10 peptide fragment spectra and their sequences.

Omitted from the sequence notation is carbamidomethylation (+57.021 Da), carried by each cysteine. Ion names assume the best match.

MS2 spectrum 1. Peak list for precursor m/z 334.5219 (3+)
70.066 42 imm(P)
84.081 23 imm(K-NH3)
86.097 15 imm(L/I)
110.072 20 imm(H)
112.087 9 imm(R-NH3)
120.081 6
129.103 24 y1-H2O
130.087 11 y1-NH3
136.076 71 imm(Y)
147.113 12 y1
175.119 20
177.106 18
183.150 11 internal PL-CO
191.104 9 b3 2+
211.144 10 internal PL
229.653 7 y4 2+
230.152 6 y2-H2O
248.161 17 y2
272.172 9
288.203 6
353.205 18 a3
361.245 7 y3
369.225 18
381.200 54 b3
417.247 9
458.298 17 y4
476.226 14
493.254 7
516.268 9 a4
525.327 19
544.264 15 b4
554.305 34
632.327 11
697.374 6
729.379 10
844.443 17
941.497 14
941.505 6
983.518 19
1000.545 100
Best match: RSHYPLTK
Confidence: 99%
Also possible: none in contention
Observed mass: 1000.544 Da

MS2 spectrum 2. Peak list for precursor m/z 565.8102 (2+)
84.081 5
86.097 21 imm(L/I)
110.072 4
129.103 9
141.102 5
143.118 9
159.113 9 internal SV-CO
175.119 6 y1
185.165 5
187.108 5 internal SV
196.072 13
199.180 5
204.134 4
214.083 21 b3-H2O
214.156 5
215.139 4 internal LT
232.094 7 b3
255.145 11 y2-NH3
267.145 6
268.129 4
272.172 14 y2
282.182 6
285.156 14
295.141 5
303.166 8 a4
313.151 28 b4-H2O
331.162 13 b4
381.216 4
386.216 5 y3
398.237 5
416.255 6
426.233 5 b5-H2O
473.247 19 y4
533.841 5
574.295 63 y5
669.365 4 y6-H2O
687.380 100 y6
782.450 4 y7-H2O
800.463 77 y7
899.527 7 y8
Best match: GSSVILTSNPR
Confidence: 99%
Also possible: none in contention
Observed mass: 1129.606 Da

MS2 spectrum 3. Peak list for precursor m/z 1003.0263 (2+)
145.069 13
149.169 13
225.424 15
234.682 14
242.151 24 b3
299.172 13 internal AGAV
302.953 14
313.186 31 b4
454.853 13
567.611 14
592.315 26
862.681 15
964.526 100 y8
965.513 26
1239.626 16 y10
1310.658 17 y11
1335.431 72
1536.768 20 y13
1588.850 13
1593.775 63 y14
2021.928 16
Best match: IAGAVGPEAFQPYVVDLMK
Confidence: 90%
Also possible: none in contention
Observed mass: 2004.038 Da

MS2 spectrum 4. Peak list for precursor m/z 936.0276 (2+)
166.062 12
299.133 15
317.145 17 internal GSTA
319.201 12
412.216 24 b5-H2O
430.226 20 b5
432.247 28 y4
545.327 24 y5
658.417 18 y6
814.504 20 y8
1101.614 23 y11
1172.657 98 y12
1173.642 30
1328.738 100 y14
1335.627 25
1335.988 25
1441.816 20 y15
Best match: LGSTAIGVATADGVILGVEK
Confidence: 90%
Also possible: none in contention
Observed mass: 1870.041 Da

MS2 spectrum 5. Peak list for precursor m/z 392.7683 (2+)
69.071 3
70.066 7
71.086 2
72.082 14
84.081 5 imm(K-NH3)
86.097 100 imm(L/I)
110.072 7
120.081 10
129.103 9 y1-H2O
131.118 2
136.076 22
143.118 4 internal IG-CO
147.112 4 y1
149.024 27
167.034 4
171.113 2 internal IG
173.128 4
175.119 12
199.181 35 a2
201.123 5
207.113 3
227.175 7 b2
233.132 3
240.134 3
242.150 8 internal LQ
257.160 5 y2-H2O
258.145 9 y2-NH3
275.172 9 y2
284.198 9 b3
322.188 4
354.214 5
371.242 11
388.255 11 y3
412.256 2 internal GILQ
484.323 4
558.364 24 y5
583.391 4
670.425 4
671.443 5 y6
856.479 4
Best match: IIGILQK
Confidence: 99%
Also possible: none in contention
Observed mass: 783.522 Da

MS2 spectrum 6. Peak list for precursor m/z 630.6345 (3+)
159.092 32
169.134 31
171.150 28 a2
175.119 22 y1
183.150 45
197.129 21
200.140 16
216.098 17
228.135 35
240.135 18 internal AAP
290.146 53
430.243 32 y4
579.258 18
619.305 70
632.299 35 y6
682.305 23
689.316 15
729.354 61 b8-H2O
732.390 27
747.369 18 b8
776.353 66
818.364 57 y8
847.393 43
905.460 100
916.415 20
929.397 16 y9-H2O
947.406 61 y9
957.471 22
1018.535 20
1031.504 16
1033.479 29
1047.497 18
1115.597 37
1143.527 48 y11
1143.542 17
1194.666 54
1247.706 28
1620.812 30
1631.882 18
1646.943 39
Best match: VVFSGDAAPVEGESDTGPR
Confidence: 90%
Also possible: none in contention
Observed mass: 1888.882 Da

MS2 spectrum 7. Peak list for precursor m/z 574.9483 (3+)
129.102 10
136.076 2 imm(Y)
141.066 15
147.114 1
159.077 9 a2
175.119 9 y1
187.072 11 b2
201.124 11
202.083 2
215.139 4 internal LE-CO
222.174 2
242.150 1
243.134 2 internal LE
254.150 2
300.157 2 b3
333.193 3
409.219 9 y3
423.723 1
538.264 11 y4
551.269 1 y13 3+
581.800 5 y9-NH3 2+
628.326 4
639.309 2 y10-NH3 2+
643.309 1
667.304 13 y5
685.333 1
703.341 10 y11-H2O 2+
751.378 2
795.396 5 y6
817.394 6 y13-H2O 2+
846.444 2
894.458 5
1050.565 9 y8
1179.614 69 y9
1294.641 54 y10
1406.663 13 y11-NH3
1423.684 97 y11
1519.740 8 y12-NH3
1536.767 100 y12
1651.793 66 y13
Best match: ADLEDERVKEEYAR
Confidence: 99%
Also possible: none in contention
Observed mass: 1721.823 Da

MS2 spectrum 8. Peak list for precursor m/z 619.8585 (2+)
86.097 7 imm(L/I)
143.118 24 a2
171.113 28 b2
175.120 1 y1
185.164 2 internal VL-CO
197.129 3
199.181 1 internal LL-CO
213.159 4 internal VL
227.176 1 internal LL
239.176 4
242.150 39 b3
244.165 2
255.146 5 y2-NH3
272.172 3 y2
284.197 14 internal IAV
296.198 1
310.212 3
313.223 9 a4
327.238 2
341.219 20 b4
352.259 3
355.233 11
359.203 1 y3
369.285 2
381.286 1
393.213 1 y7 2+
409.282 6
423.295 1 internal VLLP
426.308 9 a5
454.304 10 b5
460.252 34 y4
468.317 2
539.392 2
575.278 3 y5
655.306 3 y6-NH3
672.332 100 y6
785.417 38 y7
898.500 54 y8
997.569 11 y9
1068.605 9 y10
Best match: GIAVLLPDTSPR
Confidence: 99%
Also possible: none in contention
Observed mass: 1237.702 Da

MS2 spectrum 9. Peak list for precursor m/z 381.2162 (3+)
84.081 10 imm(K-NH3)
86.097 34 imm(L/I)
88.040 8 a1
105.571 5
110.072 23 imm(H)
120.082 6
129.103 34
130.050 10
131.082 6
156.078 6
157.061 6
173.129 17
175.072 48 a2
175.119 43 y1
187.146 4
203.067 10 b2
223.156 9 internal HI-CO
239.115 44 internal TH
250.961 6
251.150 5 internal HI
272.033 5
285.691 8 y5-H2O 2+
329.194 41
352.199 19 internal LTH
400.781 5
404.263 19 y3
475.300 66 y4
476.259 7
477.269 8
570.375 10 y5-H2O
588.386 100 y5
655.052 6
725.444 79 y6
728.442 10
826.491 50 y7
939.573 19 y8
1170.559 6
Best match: DSLTHIATKR
Confidence: 99%
Also possible: none in contention
Observed mass: 1140.627 Da

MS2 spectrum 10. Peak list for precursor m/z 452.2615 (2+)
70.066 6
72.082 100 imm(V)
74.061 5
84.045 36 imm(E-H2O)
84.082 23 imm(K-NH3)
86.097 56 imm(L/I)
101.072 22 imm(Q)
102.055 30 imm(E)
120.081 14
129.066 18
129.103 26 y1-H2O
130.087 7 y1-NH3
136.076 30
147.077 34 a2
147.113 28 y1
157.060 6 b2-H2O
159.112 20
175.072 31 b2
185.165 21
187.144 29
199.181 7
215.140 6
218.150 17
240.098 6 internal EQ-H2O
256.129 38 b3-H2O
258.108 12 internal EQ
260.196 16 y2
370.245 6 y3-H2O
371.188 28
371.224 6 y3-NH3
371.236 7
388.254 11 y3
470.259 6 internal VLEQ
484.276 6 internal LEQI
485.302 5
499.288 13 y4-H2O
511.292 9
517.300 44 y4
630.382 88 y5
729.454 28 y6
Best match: SSVLEQIK
Confidence: 99%
Also possible: none in contention
Observed mass: 902.508 Da

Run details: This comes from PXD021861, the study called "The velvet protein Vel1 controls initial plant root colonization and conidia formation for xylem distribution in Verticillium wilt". Sample: Verticillium dahliae JR2. Enzyme: trypsin. Measurements were performed with Q Exactive HF as the instrument. These are deconvoluted peaks, so an ion of higher charge, the precursor included, can appear at its 1+ m/z.